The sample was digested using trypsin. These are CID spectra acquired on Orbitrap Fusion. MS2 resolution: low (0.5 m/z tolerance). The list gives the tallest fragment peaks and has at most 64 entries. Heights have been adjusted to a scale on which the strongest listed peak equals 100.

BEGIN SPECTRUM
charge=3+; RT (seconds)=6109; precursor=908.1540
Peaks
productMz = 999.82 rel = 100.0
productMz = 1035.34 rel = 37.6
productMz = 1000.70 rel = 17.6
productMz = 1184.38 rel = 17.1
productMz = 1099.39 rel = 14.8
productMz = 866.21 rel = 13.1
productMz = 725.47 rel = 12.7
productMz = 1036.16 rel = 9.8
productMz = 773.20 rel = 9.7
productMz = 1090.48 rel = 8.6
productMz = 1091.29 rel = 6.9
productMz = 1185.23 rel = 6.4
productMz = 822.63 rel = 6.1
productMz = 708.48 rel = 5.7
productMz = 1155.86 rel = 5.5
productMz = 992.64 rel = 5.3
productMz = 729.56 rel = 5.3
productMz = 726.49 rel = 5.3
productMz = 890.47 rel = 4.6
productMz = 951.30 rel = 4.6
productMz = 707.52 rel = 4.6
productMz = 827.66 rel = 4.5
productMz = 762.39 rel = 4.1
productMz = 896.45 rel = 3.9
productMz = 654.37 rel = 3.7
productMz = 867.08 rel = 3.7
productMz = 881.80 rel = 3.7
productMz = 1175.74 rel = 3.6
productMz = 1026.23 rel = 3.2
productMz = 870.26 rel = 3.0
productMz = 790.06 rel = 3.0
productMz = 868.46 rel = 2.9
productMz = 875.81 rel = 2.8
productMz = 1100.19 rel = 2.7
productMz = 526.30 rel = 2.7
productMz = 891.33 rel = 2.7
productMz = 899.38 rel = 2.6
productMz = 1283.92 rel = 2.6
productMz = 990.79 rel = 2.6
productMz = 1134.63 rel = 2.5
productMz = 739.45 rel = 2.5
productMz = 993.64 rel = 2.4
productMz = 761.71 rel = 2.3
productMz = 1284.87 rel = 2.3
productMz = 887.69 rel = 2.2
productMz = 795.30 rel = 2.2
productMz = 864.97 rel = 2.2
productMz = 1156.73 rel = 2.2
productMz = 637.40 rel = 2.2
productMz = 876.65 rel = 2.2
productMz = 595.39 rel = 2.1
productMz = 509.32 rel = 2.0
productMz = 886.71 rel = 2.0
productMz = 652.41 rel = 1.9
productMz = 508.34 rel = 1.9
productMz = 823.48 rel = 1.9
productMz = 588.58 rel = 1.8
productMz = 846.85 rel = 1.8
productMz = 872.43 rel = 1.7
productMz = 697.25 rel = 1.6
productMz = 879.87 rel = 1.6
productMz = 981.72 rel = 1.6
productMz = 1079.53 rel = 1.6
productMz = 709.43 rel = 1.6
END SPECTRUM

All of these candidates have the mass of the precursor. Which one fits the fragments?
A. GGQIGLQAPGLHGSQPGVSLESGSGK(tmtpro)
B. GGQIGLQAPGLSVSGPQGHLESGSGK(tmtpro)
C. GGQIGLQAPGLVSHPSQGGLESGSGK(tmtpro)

B, which is GGQIGLQAPGLSVSGPQGHLESGSGK(tmtpro). The number of matched b and y ions is 22 for A, 25 for B and 22 for C.

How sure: confident, 99%
Fragment assignments:
y_18^2 999.82
y_19^2 1035.34
y_22^2 1184.38
y_20^2 or b_24-H2O^2 1099.39
y_15^2 866.21
b_8 725.47
y_13^2 773.20
y_20-H2O^2 or y_20-NH3^2 1090.48
b_8-NH3 708.48
y_21^2 1155.86
b_8 isotope 726.49
y_17^2 951.30
b_8-H2O 707.52
b_7 654.37
y_9 1175.74
y_6 868.46
b_6 526.30
y_5 739.45
b_7-NH3 637.40
y_3 595.39
b_8-NH3 isotope 709.43